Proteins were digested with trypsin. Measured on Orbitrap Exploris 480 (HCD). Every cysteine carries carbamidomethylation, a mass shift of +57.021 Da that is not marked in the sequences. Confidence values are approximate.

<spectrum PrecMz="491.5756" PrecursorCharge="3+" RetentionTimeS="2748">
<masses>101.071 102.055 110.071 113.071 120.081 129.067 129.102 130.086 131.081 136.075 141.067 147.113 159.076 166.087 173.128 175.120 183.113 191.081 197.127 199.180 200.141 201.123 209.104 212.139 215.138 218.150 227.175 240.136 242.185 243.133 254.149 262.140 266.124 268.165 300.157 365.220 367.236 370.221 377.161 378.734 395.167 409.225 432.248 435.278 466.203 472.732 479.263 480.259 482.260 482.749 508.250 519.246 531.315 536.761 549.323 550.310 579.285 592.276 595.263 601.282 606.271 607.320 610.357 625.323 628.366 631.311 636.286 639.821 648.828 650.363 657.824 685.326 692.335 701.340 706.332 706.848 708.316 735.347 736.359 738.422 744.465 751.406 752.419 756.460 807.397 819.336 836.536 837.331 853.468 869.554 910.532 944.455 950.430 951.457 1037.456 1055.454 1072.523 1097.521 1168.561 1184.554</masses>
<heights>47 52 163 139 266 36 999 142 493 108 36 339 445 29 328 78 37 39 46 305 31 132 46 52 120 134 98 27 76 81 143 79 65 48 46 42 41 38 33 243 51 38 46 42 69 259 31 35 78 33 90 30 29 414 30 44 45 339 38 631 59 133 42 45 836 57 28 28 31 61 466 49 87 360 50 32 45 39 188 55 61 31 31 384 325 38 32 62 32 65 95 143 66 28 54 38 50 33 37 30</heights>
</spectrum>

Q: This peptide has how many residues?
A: It contains 15 residues.

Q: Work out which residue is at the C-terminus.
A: Lysine [K].

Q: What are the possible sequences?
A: ASLEGAHAEGANFAK, very strong

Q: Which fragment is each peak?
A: 101.071 (internal GA-CO) | 102.055 (immonium E) | 110.071 (immonium H) | 120.081 (immonium F) | 129.067 (internal GA) | 129.102 (y1-H2O) | 130.086 (y1-NH3) | 131.081 (a2) | 141.067 (b2-H2O) | 147.113 (y1) | 159.076 (b2) | 183.113 (y3^2) | 200.141 (y2-H2O) | 201.123 (y2-NH3) | 209.104 (internal AH) | 215.138 (internal LE-CO) | 218.150 (y2) | 240.136 (y4^2) | 243.133 (internal LE) | 254.149 (b3-H2O) | 266.124 (internal GAH) | 300.157 (internal LEG) | 365.220 (y3) | 395.167 (internal EGAH) | 472.732 (y9^2) | 479.263 (y4) | 508.250 (y10^2) | 536.761 (y11^2) | 592.276 (y12-H2O^2) | 601.282 (y12^2) | 607.320 (y6) | 657.824 (y13^2) | 692.335 (y14-H2O^2) | 701.340 (y14^2) | 736.359 (y7) | 807.397 (y8) | 944.455 (y9) | 1072.523 (y11)

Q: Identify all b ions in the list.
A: b2.

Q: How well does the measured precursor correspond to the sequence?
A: Compared with the calculated m/z (491.5758), the error amounts to -0.4 ppm.

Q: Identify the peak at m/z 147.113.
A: The ion observed at m/z 147.113 is y1. It represents the last residue (K), charge 1+.

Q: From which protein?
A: Pentapeptide repeat protein (RL1369, Q1MJJ4, Rhizobium johnstonii), residues 86 to 100 (shared; other genes: 16).